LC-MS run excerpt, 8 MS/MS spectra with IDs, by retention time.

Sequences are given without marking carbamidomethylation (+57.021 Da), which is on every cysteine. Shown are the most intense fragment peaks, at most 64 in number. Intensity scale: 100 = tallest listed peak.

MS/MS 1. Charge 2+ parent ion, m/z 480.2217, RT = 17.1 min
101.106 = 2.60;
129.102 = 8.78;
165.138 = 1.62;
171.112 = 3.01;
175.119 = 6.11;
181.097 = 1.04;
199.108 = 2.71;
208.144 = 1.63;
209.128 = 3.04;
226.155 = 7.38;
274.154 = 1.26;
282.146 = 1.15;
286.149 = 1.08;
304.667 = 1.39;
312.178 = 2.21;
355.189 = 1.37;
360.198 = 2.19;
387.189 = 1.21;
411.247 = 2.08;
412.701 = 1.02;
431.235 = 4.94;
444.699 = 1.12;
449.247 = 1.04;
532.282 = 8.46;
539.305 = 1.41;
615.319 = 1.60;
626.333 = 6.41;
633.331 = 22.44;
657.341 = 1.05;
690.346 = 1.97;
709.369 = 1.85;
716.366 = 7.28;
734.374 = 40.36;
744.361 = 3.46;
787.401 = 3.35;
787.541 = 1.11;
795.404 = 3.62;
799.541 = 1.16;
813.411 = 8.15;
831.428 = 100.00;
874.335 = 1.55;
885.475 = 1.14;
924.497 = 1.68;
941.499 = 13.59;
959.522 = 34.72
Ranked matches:
1) ADM[Oxidation]SQVHR (0.90)
Fragment ions:
101.106 = 2.60 [none];
129.102 = 8.78 [none];
165.138 = 1.62 [none];
171.112 = 3.01 [none];
175.119 = 6.11 [y1];
181.097 = 1.04 [none];
199.108 = 2.71 [none];
208.144 = 1.63 [none];
209.128 = 3.04 [none];
226.155 = 7.38 [none];
274.154 = 1.26 [none];
282.146 = 1.15 [none];
286.149 = 1.08 [none];
304.667 = 1.39 [y5-H2O++];
312.178 = 2.21 [y2];
355.189 = 1.37 [y6-CH4SO++];
360.198 = 2.19 [none];
387.189 = 1.21 [y6++];
411.247 = 2.08 [y3];
412.701 = 1.02 [y7-CH4SO++];
431.235 = 4.94 [none];
444.699 = 1.12 [y7++];
449.247 = 1.04 [none];
532.282 = 8.46 [none];
539.305 = 1.41 [y4];
615.319 = 1.60 [none];
626.333 = 6.41 [y5];
633.331 = 22.44 [none];
657.341 = 1.05 [none];
690.346 = 1.97 [none];
709.369 = 1.85 [y6-CH4SO];
716.366 = 7.28 [none];
734.374 = 40.36 [none];
744.361 = 3.46 [none];
787.401 = 3.35 [none];
787.541 = 1.11 [none];
795.404 = 3.62 [none];
799.541 = 1.16 [none];
813.411 = 8.15 [none];
831.428 = 100.00 [none];
874.335 = 1.55 [none];
885.475 = 1.14 [none];
924.497 = 1.68 [none];
941.499 = 13.59 [none];
959.522 = 34.72 [none]
Likely interfering peptide: KPTTTAGQR (2+, m/z 480.27): b2 226.16, y3 360.20, y4 431.24, y5 532.28, y6 633.33, y7 734.37, y8 831.43

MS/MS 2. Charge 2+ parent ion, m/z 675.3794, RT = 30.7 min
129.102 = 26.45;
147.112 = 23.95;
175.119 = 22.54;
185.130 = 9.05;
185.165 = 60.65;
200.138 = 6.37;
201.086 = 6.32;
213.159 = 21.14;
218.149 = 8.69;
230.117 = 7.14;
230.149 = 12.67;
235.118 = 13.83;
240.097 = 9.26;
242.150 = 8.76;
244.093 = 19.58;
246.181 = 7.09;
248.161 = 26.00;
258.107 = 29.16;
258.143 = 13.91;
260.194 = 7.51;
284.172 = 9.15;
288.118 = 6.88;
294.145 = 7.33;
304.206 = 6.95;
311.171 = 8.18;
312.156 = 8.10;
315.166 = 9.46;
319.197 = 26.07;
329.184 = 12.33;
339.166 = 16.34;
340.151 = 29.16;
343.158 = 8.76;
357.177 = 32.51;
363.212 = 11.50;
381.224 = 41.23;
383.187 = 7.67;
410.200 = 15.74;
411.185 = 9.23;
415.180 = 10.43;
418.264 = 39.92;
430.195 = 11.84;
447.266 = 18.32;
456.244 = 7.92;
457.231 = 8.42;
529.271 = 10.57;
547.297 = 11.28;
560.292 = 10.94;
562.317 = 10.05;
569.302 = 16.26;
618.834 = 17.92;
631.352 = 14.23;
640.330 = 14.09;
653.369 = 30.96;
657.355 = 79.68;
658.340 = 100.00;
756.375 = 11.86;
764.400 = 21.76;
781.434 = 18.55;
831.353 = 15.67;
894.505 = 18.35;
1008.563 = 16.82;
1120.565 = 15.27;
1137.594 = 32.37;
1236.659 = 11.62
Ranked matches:
1) IVENLQSGKPHK (0.99)
Fragment ions:
129.102 = 26.45 [y1-H2O];
147.112 = 23.95 [y1];
175.119 = 22.54 [none];
185.130 = 9.05 [none];
185.165 = 60.65 [a2];
200.138 = 6.37 [none];
201.086 = 6.32 [none];
213.159 = 21.14 [b2];
218.149 = 8.69 [none];
230.117 = 7.14 [none];
230.149 = 12.67 [none];
235.118 = 13.83 [none];
240.097 = 9.26 [none];
242.150 = 8.76 [none];
244.093 = 19.58 [none];
246.181 = 7.09 [none];
248.161 = 26.00 [none];
258.107 = 29.16 [none];
258.143 = 13.91 [none];
260.194 = 7.51 [none];
284.172 = 9.15 [y2];
288.118 = 6.88 [none];
294.145 = 7.33 [none];
304.206 = 6.95 [none];
311.171 = 8.18 [none];
312.156 = 8.10 [none];
315.166 = 9.46 [none];
319.197 = 26.07 [none];
329.184 = 12.33 [none];
339.166 = 16.34 [int. ENL-H2O];
340.151 = 29.16 [none];
343.158 = 8.76 [int. VEN];
357.177 = 32.51 [int. ENL];
363.212 = 11.50 [y3-H2O];
381.224 = 41.23 [y3];
383.187 = 7.67 [none];
410.200 = 15.74 [none];
411.185 = 9.23 [none];
415.180 = 10.43 [none];
418.264 = 39.92 [none];
430.195 = 11.84 [none];
447.266 = 18.32 [none];
456.244 = 7.92 [b4];
457.231 = 8.42 [none];
529.271 = 10.57 [none];
547.297 = 11.28 [none];
560.292 = 10.94 [y10-H2O++];
562.317 = 10.05 [none];
569.302 = 16.26 [y10++];
618.834 = 17.92 [y11++];
631.352 = 14.23 [none];
640.330 = 14.09 [none];
653.369 = 30.96 [y6];
657.355 = 79.68 [none];
658.340 = 100.00 [none];
756.375 = 11.86 [none];
764.400 = 21.76 [y7-NH3];
781.434 = 18.55 [y7];
831.353 = 15.67 [none];
894.505 = 18.35 [y8];
1008.563 = 16.82 [y9];
1120.565 = 15.27 [y10-NH3];
1137.594 = 32.37 [y10];
1236.659 = 11.62 [y11]

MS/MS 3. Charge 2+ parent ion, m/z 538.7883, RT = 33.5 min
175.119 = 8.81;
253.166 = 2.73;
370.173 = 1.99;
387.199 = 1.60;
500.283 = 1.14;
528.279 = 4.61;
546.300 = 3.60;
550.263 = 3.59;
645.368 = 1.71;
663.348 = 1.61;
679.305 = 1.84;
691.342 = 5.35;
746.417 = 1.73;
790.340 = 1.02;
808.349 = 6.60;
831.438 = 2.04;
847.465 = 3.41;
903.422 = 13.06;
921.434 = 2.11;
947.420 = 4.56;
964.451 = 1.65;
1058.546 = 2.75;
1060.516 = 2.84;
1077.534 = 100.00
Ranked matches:
1) QTTTVNVGTR (0.90)
Fragment ions:
175.119 = 8.81 [y1];
253.166 = 2.73 [none];
370.173 = 1.99 [none];
387.199 = 1.60 [none];
500.283 = 1.14 [none];
528.279 = 4.61 [none];
546.300 = 3.60 [y5];
550.263 = 3.59 [none];
645.368 = 1.71 [y6];
663.348 = 1.61 [none];
679.305 = 1.84 [none];
691.342 = 5.35 [none];
746.417 = 1.73 [y7];
790.340 = 1.02 [none];
808.349 = 6.60 [none];
831.438 = 2.04 [none];
847.465 = 3.41 [y8];
903.422 = 13.06 [none];
921.434 = 2.11 [none];
947.420 = 4.56 [none];
964.451 = 1.65 [none];
1058.546 = 2.75 [none];
1060.516 = 2.84 [none];
1077.534 = 100.00 [none]

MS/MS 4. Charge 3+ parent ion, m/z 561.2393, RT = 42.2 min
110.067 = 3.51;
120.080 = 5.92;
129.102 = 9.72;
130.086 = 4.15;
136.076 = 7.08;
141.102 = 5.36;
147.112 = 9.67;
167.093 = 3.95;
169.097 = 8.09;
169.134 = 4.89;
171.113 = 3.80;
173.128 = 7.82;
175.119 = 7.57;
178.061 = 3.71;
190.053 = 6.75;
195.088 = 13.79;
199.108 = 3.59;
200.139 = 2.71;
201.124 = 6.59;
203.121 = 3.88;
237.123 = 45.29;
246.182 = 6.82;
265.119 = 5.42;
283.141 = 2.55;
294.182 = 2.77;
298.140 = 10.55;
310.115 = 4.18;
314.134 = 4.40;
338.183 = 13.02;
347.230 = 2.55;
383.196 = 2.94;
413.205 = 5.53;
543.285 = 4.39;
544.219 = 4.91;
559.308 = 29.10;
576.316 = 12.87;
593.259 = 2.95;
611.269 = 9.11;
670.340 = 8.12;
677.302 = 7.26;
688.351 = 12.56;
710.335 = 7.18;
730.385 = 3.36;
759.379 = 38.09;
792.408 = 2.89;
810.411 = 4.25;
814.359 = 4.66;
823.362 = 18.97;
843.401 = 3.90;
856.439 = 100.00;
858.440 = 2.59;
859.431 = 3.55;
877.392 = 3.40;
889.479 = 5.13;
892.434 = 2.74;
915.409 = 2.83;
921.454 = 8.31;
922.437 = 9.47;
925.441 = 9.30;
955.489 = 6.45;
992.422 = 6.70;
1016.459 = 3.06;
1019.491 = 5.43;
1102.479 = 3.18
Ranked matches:
1) [Acetyl]-M[Oxidation]NNFTTTHSHDYR (0.90)
Fragment ions:
110.067 = 3.51 [none];
120.080 = 5.92 [imm. F];
129.102 = 9.72 [none];
130.086 = 4.15 [none];
136.076 = 7.08 [imm. Y];
141.102 = 5.36 [none];
147.112 = 9.67 [none];
167.093 = 3.95 [none];
169.097 = 8.09 [none];
169.134 = 4.89 [none];
171.113 = 3.80 [none];
173.128 = 7.82 [none];
175.119 = 7.57 [y1];
178.061 = 3.71 [none];
190.053 = 6.75 [b1];
195.088 = 13.79 [none];
199.108 = 3.59 [none];
200.139 = 2.71 [none];
201.124 = 6.59 [none];
203.121 = 3.88 [none];
237.123 = 45.29 [none];
246.182 = 6.82 [none];
265.119 = 5.42 [none];
283.141 = 2.55 [none];
294.182 = 2.77 [none];
298.140 = 10.55 [none];
310.115 = 4.18 [none];
314.134 = 4.40 [none];
338.183 = 13.02 [y2];
347.230 = 2.55 [none];
383.196 = 2.94 [none];
413.205 = 5.53 [none];
543.285 = 4.39 [none];
544.219 = 4.91 [none];
559.308 = 29.10 [none];
576.316 = 12.87 [none];
593.259 = 2.95 [none];
611.269 = 9.11 [none];
670.340 = 8.12 [none];
677.302 = 7.26 [y5];
688.351 = 12.56 [none];
710.335 = 7.18 [none];
730.385 = 3.36 [none];
759.379 = 38.09 [none];
792.408 = 2.89 [none];
810.411 = 4.25 [none];
814.359 = 4.66 [y6];
823.362 = 18.97 [none];
843.401 = 3.90 [none];
856.439 = 100.00 [none];
858.440 = 2.59 [none];
859.431 = 3.55 [none];
877.392 = 3.40 [none];
889.479 = 5.13 [none];
892.434 = 2.74 [none];
915.409 = 2.83 [y7];
921.454 = 8.31 [none];
922.437 = 9.47 [none];
925.441 = 9.30 [none];
955.489 = 6.45 [none];
992.422 = 6.70 [none];
1016.459 = 3.06 [y8];
1019.491 = 5.43 [none];
1102.479 = 3.18 [none]

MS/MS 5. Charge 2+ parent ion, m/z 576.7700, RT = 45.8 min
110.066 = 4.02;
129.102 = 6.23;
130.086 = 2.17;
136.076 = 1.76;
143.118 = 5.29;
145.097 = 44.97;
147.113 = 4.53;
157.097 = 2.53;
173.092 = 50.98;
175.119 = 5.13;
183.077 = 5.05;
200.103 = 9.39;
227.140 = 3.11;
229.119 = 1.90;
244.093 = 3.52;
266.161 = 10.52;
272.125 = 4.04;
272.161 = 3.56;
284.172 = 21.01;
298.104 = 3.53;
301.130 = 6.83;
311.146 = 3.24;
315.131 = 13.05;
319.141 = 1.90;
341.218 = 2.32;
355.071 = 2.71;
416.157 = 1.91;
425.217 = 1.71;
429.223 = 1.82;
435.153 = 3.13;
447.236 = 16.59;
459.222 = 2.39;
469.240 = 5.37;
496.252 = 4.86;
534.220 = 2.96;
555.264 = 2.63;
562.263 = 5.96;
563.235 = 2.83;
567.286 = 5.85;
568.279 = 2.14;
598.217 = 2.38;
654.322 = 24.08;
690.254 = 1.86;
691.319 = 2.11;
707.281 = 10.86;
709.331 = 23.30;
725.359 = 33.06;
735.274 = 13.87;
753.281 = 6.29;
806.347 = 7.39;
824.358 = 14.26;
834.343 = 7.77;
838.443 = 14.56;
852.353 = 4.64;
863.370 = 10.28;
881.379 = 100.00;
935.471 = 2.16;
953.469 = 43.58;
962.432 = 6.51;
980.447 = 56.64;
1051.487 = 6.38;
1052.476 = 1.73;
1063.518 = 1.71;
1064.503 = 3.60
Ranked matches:
1) TAVGDFDYHK (0.99)
Fragment ions:
110.066 = 4.02 [none];
129.102 = 6.23 [y1-H2O];
130.086 = 2.17 [y1-NH3];
136.076 = 1.76 [imm. Y];
143.118 = 5.29 [none];
145.097 = 44.97 [a2];
147.113 = 4.53 [y1];
157.097 = 2.53 [int. VG];
173.092 = 50.98 [b2];
175.119 = 5.13 [none];
183.077 = 5.05 [none];
200.103 = 9.39 [none];
227.140 = 3.11 [none];
229.119 = 1.90 [none];
244.093 = 3.52 [none];
266.161 = 10.52 [y2-H2O];
272.125 = 4.04 [int. VGD];
272.161 = 3.56 [b3];
284.172 = 21.01 [y2];
298.104 = 3.53 [none];
301.130 = 6.83 [int. YH];
311.146 = 3.24 [none];
315.131 = 13.05 [none];
319.141 = 1.90 [none];
341.218 = 2.32 [none];
355.071 = 2.71 [none];
416.157 = 1.91 [int. DYH];
425.217 = 1.71 [none];
429.223 = 1.82 [y3-H2O];
435.153 = 3.13 [int. GDFD];
447.236 = 16.59 [y3];
459.222 = 2.39 [none];
469.240 = 5.37 [none];
496.252 = 4.86 [none];
534.220 = 2.96 [none];
555.264 = 2.63 [none];
562.263 = 5.96 [y4];
563.235 = 2.83 [none];
567.286 = 5.85 [none];
568.279 = 2.14 [none];
598.217 = 2.38 [none];
654.322 = 24.08 [none];
690.254 = 1.86 [none];
691.319 = 2.11 [y5-H2O];
707.281 = 10.86 [none];
709.331 = 23.30 [y5];
725.359 = 33.06 [none];
735.274 = 13.87 [none];
753.281 = 6.29 [none];
806.347 = 7.39 [y6-H2O];
824.358 = 14.26 [y6];
834.343 = 7.77 [none];
838.443 = 14.56 [none];
852.353 = 4.64 [none];
863.370 = 10.28 [y7-H2O];
881.379 = 100.00 [y7];
935.471 = 2.16 [none];
953.469 = 43.58 [none];
962.432 = 6.51 [y8-H2O];
980.447 = 56.64 [y8];
1051.487 = 6.38 [y9];
1052.476 = 1.73 [none];
1063.518 = 1.71 [none];
1064.503 = 3.60 [none]

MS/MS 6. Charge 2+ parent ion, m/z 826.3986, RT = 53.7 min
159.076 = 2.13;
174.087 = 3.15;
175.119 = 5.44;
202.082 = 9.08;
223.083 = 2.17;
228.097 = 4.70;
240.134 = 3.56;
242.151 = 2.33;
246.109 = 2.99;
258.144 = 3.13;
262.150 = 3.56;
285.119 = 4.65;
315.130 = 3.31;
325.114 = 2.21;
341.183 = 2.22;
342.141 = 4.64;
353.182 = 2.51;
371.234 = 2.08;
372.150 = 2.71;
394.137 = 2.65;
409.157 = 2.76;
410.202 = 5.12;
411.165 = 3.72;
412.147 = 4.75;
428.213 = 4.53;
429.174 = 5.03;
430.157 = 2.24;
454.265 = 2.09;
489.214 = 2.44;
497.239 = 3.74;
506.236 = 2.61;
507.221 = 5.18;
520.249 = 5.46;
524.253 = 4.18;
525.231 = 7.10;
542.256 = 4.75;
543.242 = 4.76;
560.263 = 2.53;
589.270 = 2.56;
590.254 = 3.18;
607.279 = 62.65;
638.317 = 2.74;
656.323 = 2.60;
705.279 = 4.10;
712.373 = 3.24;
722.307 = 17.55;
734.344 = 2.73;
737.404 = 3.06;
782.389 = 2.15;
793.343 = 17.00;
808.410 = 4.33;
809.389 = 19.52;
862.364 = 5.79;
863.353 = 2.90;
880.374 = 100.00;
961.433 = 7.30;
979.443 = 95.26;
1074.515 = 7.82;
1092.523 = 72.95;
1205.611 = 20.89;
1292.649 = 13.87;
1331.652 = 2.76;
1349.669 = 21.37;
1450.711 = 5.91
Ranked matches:
1) NSTGSLLVSADSGSNSR (0.99)
Fragment ions:
159.076 = 2.13 [int. TG];
174.087 = 3.15 [a2];
175.119 = 5.44 [y1];
202.082 = 9.08 [b2];
223.083 = 2.17 [none];
228.097 = 4.70 [int. STG-H2O];
240.134 = 3.56 [int. GSL-H2O];
242.151 = 2.33 [none];
246.109 = 2.99 [int. STG];
258.144 = 3.13 [int. GSL];
262.150 = 3.56 [y2];
285.119 = 4.65 [b3-H2O];
315.130 = 3.31 [none];
325.114 = 2.21 [none];
341.183 = 2.22 [none];
342.141 = 4.64 [b4-H2O];
353.182 = 2.51 [none];
371.234 = 2.08 [none];
372.150 = 2.71 [none];
394.137 = 2.65 [none];
409.157 = 2.76 [none];
410.202 = 5.12 [none];
411.165 = 3.72 [none];
412.147 = 4.75 [none];
428.213 = 4.53 [none];
429.174 = 5.03 [b5-H2O];
430.157 = 2.24 [b5-NH3];
454.265 = 2.09 [none];
489.214 = 2.44 [none];
497.239 = 3.74 [none];
506.236 = 2.61 [none];
507.221 = 5.18 [none];
520.249 = 5.46 [y5];
524.253 = 4.18 [none];
525.231 = 7.10 [none];
542.256 = 4.75 [b6-H2O];
543.242 = 4.76 [b6-NH3];
560.263 = 2.53 [b6];
589.270 = 2.56 [y6-H2O];
590.254 = 3.18 [y6-NH3];
607.279 = 62.65 [y6];
638.317 = 2.74 [y13-NH3++];
656.323 = 2.60 [b7-NH3];
705.279 = 4.10 [y7-NH3];
712.373 = 3.24 [none];
722.307 = 17.55 [y7];
734.344 = 2.73 [none];
737.404 = 3.06 [none];
782.389 = 2.15 [none];
793.343 = 17.00 [y8];
808.410 = 4.33 [none];
809.389 = 19.52 [none];
862.364 = 5.79 [y9-H2O];
863.353 = 2.90 [y9-NH3];
880.374 = 100.00 [y9];
961.433 = 7.30 [y10-H2O];
979.443 = 95.26 [y10];
1074.515 = 7.82 [y11-H2O];
1092.523 = 72.95 [y11];
1205.611 = 20.89 [y12];
1292.649 = 13.87 [y13];
1331.652 = 2.76 [y14-H2O];
1349.669 = 21.37 [y14];
1450.711 = 5.91 [y15]

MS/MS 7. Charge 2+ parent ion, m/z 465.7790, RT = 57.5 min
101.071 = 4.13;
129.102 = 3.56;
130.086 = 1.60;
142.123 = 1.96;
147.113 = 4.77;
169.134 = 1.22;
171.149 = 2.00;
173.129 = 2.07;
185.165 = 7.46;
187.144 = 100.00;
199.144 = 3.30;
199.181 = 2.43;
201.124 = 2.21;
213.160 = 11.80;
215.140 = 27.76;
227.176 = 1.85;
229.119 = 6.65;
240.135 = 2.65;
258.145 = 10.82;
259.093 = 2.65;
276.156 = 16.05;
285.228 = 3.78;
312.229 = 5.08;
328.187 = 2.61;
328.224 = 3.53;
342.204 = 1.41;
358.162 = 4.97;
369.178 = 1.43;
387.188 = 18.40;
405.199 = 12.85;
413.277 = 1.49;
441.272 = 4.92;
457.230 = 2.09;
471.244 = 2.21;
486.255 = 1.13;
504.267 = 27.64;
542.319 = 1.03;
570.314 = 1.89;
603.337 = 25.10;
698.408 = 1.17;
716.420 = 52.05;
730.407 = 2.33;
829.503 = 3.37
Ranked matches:
1) TLLVVEEK (0.99)
Fragment ions:
101.071 = 4.13 [none];
129.102 = 3.56 [y1-H2O];
130.086 = 1.60 [y1-NH3];
142.123 = 1.96 [none];
147.113 = 4.77 [y1];
169.134 = 1.22 [none];
171.149 = 2.00 [int. VV-CO];
173.129 = 2.07 [none];
185.165 = 7.46 [int. LV-CO];
187.144 = 100.00 [a2];
199.144 = 3.30 [int. VV];
199.181 = 2.43 [int. LL-CO];
201.124 = 2.21 [int. VE-CO];
213.160 = 11.80 [int. LV];
215.140 = 27.76 [b2];
227.176 = 1.85 [int. LL];
229.119 = 6.65 [int. VE];
240.135 = 2.65 [none];
258.145 = 10.82 [y2-H2O];
259.093 = 2.65 [int. EE];
276.156 = 16.05 [y2];
285.228 = 3.78 [none];
312.229 = 5.08 [int. LVV];
328.187 = 2.61 [int. VVE];
328.224 = 3.53 [b3];
342.204 = 1.41 [none];
358.162 = 4.97 [int. VEE];
369.178 = 1.43 [none];
387.188 = 18.40 [y3-H2O];
405.199 = 12.85 [y3];
413.277 = 1.49 [none];
441.272 = 4.92 [int. LVVE];
457.230 = 2.09 [int. VVEE];
471.244 = 2.21 [none];
486.255 = 1.13 [y4-H2O];
504.267 = 27.64 [y4];
542.319 = 1.03 [none];
570.314 = 1.89 [none];
603.337 = 25.10 [y5];
698.408 = 1.17 [y6-H2O];
716.420 = 52.05 [y6];
730.407 = 2.33 [none];
829.503 = 3.37 [y7]

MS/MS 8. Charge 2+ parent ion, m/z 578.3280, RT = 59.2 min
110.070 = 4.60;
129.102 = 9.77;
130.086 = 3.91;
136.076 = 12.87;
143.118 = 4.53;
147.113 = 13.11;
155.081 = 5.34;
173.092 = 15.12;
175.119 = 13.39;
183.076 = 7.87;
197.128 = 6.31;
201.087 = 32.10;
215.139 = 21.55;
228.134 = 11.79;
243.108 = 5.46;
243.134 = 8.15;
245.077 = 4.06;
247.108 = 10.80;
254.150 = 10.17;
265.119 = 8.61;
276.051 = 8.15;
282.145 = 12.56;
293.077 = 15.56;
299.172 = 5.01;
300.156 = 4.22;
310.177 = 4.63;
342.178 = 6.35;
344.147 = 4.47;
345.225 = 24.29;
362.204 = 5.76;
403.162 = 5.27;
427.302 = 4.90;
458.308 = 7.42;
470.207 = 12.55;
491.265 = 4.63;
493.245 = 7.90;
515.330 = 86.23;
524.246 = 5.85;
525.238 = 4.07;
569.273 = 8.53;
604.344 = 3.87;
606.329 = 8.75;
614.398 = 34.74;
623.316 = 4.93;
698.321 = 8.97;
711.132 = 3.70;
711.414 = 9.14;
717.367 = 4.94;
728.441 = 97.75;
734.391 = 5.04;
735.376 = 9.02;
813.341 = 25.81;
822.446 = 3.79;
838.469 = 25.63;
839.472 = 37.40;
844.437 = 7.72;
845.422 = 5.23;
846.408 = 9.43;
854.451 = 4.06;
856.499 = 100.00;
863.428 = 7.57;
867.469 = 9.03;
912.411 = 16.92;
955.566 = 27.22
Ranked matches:
1) EAVQNVGIGIR (0.99)
Fragment ions:
110.070 = 4.60 [none];
129.102 = 9.77 [none];
130.086 = 3.91 [none];
136.076 = 12.87 [none];
143.118 = 4.53 [none];
147.113 = 13.11 [none];
155.081 = 5.34 [none];
173.092 = 15.12 [a2];
175.119 = 13.39 [y1];
183.076 = 7.87 [b2-H2O];
197.128 = 6.31 [none];
201.087 = 32.10 [b2];
215.139 = 21.55 [none];
228.134 = 11.79 [int. VQ];
243.108 = 5.46 [int. QN];
243.134 = 8.15 [none];
245.077 = 4.06 [none];
247.108 = 10.80 [none];
254.150 = 10.17 [none];
265.119 = 8.61 [none];
276.051 = 8.15 [none];
282.145 = 12.56 [b3-H2O];
293.077 = 15.56 [none];
299.172 = 5.01 [int. AVQ];
300.156 = 4.22 [b3];
310.177 = 4.63 [none];
342.178 = 6.35 [int. VQN];
344.147 = 4.47 [none];
345.225 = 24.29 [y3];
362.204 = 5.76 [none];
403.162 = 5.27 [none];
427.302 = 4.90 [none];
458.308 = 7.42 [y4];
470.207 = 12.55 [none];
491.265 = 4.63 [none];
493.245 = 7.90 [none];
515.330 = 86.23 [y5];
524.246 = 5.85 [b5-H2O];
525.238 = 4.07 [none];
569.273 = 8.53 [none];
604.344 = 3.87 [none];
606.329 = 8.75 [none];
614.398 = 34.74 [y6];
623.316 = 4.93 [b6-H2O];
698.321 = 8.97 [none];
711.132 = 3.70 [none];
711.414 = 9.14 [y7-NH3];
717.367 = 4.94 [none];
728.441 = 97.75 [y7];
734.391 = 5.04 [none];
735.376 = 9.02 [none];
813.341 = 25.81 [none];
822.446 = 3.79 [none];
838.469 = 25.63 [none];
839.472 = 37.40 [y8-NH3];
844.437 = 7.72 [none];
845.422 = 5.23 [none];
846.408 = 9.43 [none];
854.451 = 4.06 [none];
856.499 = 100.00 [y8];
863.428 = 7.57 [none];
867.469 = 9.03 [none];
912.411 = 16.92 [none];
955.566 = 27.22 [y9]
Likely interfering peptide: ELVDEVCYK (2+, m/z 577.77): y1 147.11, b2 243.13, y2 310.18, y3 470.21, y4 569.27, y5 698.32, y6 813.34, y7 912.41

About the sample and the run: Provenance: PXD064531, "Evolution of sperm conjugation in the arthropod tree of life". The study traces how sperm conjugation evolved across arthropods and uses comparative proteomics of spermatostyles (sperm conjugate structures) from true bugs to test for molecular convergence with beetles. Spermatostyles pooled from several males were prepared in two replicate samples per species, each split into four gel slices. The sample: organism: Cuerna striata; material: spermatostyles (pooled from several males); extract: SDS-PAGE gel slice, in-gel tryptic digest; fraction: gel slice 2. Peptides were generated by digestion with trypsin. For these measurements the instrument was Orbitrap Fusion Lumos.